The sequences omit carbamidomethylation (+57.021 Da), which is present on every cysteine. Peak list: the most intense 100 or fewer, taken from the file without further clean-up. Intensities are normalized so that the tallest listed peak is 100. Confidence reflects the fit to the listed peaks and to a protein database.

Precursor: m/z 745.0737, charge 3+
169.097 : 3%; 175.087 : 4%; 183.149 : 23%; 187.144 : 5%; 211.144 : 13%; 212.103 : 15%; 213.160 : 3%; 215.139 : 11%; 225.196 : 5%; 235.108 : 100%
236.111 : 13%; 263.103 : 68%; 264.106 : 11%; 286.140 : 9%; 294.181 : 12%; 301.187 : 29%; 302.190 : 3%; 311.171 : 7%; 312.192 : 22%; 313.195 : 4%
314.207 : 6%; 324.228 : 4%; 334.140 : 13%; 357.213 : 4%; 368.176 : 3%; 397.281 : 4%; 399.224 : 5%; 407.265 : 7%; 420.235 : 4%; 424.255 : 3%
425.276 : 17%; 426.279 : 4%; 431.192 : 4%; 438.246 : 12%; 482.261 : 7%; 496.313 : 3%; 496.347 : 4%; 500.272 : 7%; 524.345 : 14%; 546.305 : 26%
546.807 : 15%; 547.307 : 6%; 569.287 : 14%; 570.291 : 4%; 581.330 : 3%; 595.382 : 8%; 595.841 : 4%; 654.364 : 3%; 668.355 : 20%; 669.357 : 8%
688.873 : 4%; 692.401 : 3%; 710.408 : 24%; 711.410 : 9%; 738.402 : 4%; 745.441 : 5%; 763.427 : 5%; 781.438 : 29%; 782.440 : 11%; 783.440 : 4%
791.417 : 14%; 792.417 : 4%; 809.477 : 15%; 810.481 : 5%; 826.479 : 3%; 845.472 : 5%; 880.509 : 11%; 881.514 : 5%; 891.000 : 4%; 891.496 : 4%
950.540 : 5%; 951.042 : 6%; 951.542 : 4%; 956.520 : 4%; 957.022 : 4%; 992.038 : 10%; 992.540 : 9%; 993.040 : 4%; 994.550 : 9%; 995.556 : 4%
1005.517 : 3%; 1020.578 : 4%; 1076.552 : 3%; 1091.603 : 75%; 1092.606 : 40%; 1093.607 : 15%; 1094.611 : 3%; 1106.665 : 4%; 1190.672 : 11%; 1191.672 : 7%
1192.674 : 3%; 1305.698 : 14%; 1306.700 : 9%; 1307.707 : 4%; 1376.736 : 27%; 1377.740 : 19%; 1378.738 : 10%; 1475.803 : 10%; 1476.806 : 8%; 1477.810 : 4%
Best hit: DFAPITLVADVPNVLVMHPGK
Confidence in the match: almost certain, 99%
Mods: none
Molecular formula: C103H165N25O28S
Calculated monoisotopic mass: 2232.1977 Da
Explained intensity: 82%
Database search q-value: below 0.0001
Protein: Probable extra-cytoplasmic solute receptor (H16_A2772, Q0K820)
Species: Cupriavidus necator
Neutral mass: 2232.199 Da
Order not shown by the fragments: D1-F2, T6-L7, P19-K21
Matched peaks: 169.097 -> int(AP), 183.149 -> int(PI-CO), 187.144 -> int(IT-CO), 211.144 -> int(PI), 212.103 -> int(PN), 213.160 -> int(LV), 215.139 -> int(IT), 235.108 -> a2+, 236.111 -> a2+ 13C, 263.103 -> b2+, 264.106 -> b2+ 13C, 286.140 -> int(VAD), 294.181 -> int(PIT-H2O), 301.187 -> y3+, 302.190 -> y3+ 13C, 311.171 -> int(VPN), 312.192 -> int(PIT), 313.195 -> int(PIT) 13C, 314.207 -> int(TLV), 334.140 -> b3+, 368.176 -> int(VMH), 399.224 -> int(LVAD), 420.235 -> y4-H2O+, 424.255 -> int(PNVL), 425.276 -> int(PITL), 426.279 -> int(PITL) 13C, 431.192 -> b4+, 438.246 -> y4+, 524.345 -> int(PITLV), 546.305 -> y10++, 546.807 -> y10++ 13C, 547.307 -> y10++ 13C2, 569.287 -> y5+, 570.291 -> y5+ 13C, 595.382 -> int(PITLVA), 595.841 -> y11++, 654.364 -> int(PNVLVM), 668.355 -> y6+, 669.357 -> y6+ 13C, 688.873 -> y13++, 738.402 -> y14++, 781.438 -> y7+, 782.440 -> y7+ 13C, 783.440 -> y7+ 13C2, 845.472 -> y16++, 880.509 -> y8+, 881.514 -> y8+ 13C, 950.540 -> y18++, 951.042 -> y18++ 13C, 951.542 -> y18++ 13C2, 994.550 -> y9+, 995.556 -> y9+ 13C, 1091.603 -> y10+, 1092.606 -> y10+ 13C, 1093.607 -> y10+ 13C2, 1094.611 -> y10+ 13C3, 1190.672 -> y11+, 1191.672 -> y11+ 13C, 1192.674 -> y11+ 13C2, 1305.698 -> y12+, 1306.700 -> y12+ 13C, 1307.707 -> y12+ 13C2, 1376.736 -> y13+, 1377.740 -> y13+ 13C, 1378.738 -> y13+ 13C2, 1475.803 -> y14+, 1476.806 -> y14+ 13C, 1477.810 -> y14+ 13C2

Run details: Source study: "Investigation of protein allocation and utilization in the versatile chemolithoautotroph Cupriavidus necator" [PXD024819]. Material from Cupriavidus necator H16 was analysed. Sample conditions: strain: H16 (DSM 428); genome: GCA_000009285.2; material: whole cells; setting: chemostat steady state; medium: minimal medium, ammonium limitation (fructose carbon source); dilution rate: 0.25 per hour. Enzyme used for proteolysis: trypsin. Tandem mass spectra were obtained on Q Exactive HF by means of HCD fragmentation.